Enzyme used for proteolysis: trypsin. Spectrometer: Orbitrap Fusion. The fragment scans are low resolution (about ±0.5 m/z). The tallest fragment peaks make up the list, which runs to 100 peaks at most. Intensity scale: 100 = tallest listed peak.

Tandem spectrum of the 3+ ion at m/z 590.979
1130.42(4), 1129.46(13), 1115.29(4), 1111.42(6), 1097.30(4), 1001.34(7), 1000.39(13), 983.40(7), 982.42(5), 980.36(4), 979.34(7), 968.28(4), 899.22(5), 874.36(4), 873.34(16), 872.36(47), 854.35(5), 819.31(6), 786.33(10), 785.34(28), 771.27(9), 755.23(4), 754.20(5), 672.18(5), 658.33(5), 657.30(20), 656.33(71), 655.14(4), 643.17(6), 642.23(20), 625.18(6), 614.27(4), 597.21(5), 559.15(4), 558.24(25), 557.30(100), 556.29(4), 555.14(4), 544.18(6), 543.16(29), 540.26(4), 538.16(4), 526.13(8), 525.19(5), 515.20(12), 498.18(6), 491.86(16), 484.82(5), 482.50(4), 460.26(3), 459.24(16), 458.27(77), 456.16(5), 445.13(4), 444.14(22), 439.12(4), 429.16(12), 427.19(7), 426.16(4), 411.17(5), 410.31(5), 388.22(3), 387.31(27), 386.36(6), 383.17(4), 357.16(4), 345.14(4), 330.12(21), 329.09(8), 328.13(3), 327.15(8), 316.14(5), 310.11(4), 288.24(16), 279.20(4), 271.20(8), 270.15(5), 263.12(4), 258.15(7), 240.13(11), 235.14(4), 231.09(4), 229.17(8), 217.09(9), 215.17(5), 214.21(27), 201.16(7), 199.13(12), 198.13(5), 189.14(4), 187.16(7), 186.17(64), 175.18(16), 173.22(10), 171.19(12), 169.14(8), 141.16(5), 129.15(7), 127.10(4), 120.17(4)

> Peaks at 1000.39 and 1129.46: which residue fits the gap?
The separation is 129.07, consistent with glutamate (E) at residue mass 129.04.

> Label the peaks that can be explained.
{"557.30": "y5", "458.27": "y4", "656.33": "y6", "186.17": "a2", "872.36": "y8", "543.16": "b5", "785.34": "y7", "214.21": "b2", "387.31": "y3", "444.14": "b4", "642.23": "b6", "288.24": "y2", "459.24": "y4 isotope", "873.34": "y8 isotope", "175.18": "y1", "491.86": "y9-H2O++", "1129.46": "y10", "1000.39": "y9", "515.20": "a5", "786.33": "y7 isotope", "771.27": "b7", "329.09": "b3", "1001.34": "y9 isotope", "643.17": "b6 isotope", "544.18": "b5 isotope", "899.22": "b8", "525.19": "b5-H2O", "1130.42": "y10 isotope", "445.13": "b4 isotope", "1115.29": "b10", "388.22": "y3 isotope"}

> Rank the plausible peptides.
1. NVDDVVEQSEVVAVLR (confident, 99%)

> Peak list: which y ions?
y1, y2, y3, y4, y5, y6, y7, y8, y9 and y10.

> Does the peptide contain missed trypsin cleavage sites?
The peptide contains none.